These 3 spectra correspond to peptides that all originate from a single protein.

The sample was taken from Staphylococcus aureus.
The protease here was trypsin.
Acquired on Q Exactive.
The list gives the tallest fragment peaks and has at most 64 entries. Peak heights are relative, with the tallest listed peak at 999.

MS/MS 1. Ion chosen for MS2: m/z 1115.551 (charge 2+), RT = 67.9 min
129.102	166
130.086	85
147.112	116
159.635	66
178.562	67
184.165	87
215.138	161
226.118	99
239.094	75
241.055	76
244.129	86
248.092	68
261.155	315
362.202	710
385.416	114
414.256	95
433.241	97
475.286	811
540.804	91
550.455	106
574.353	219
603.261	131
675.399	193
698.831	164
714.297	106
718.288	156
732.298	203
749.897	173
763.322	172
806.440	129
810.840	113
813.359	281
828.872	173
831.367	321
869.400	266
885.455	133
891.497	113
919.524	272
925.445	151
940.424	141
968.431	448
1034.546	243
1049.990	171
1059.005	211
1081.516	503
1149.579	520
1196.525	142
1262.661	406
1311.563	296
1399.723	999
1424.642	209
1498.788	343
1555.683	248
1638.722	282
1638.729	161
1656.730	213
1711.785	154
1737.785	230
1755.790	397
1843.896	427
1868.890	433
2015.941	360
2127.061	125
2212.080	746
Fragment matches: y1 (147.112) | y2 (261.155) | y3 (362.202) | y4 (475.286) | y5 (574.353) | y6 (675.399) | y7 (806.440) | y8 (919.524) | y9 (1034.546) | y10 (1149.579) | y11 (1262.661) | y12 (1399.723) | y13 (1498.788) | y13²⁺ (749.897) | y16 (1843.896) | y18 (2015.941) | y19²⁺ (1059.005) | b2 (215.138) | b6 (603.261) | b7 (732.298) | b8 (831.367) | b9 (968.431) | b10 (1081.516) | b11 (1196.525) | b12 (1311.563) | b13 (1424.642) | b14 (1555.683) | b15 (1656.730) | b15²⁺ (828.872) | b16 (1755.790) | b17 (1868.890) | y1-H2O (129.102) | y1-NH3 (130.086) | y2-NH3 (244.129) | y19-H2O²⁺ (1049.990) | b7-H2O (714.297) | b8-H2O (813.359) | b15-H2O (1638.729) | b16-H2O (1737.785) | b16-H2O²⁺ (869.400)
Call: LTGDSEEVHIDDLMTVITNK - firm, 99%

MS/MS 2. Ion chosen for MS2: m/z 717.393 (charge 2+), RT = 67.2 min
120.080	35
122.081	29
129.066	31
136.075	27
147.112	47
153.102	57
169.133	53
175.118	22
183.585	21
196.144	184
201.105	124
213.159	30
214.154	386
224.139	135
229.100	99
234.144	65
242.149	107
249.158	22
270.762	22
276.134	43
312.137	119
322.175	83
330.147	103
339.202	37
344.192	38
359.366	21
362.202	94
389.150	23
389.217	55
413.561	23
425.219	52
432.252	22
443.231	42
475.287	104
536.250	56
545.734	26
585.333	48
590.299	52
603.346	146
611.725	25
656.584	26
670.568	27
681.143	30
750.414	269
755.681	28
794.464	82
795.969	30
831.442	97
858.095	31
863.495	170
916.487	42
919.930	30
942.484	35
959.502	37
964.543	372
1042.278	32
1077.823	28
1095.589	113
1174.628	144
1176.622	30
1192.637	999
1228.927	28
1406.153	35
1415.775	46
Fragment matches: y1 (147.112) | y2 (234.144) | y3 (362.202) | y4 (475.287) | y5 (603.346) | y6 (750.414) | y7 (863.495) | y7²⁺ (432.252) | y8 (964.543) | y9 (1095.589) | y10 (1192.637) | b2 (242.149) | b3 (339.202) | b7 (831.442) | b8 (959.502) | y3-H2O (344.192) | y5-H2O (585.333) | y10-H2O (1174.628) | b2-H2O (224.139) | b3-NH3 (322.175) | a2 (214.154) | int PM-CO (201.105) | int PM (229.100) | int FQ (276.134) | int PMT-H2O (312.137) | int PMT (330.147) | int LFQ (389.217) | int LPMT (443.231) | int PMTLF (590.299) | imm(F) (120.080)
Call: QLPMTLFQIQSK - firm, 99%

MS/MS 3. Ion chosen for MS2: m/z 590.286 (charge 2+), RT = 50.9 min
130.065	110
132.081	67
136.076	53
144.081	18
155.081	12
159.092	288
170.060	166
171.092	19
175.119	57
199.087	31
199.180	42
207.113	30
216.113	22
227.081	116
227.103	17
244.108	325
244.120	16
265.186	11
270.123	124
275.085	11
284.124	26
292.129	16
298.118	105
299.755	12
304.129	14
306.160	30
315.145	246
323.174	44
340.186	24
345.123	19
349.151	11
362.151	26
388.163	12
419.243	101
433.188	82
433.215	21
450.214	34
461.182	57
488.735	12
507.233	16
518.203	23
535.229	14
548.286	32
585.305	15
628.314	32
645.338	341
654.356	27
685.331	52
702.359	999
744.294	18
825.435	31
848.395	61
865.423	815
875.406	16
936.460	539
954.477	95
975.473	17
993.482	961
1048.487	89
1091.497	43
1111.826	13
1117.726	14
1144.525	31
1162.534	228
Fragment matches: y1 (175.119) | y2 (306.160) | y3 (419.243) | y4 (548.286) | y5 (645.338) | y5²⁺ (323.174) | y6 (702.359) | y7 (865.423) | y7²⁺ (433.215) | y8 (936.460) | y9 (993.482) | b2 (244.108) | b3 (315.145) | b5 (535.229) | y5-NH3 (628.314) | y6-NH3 (685.331) | y7-NH3 (848.395) | y9-H2O (975.473) | y9-NH3²⁺ (488.735) | a2 (216.113) | a5 (507.233) | int GP (155.081) | int PE (227.103) | int GPE (284.124) | int GAY (292.129) | int PEL (340.186) | int GAYG (349.151) | imm(Y) (136.076) | imm(W) (159.092)
Call: WGAYGPELMR - firm, 99%

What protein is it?
Proline--tRNA ligase (proS, Q99UK9).

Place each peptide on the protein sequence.
WGAYGPELMR (86-95), QLPMTLFQIQSK (127-138), LTGDSEEVHIDDLMTVITNK (543-562).

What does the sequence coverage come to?
Out of 567 residues, 42; that is 7%.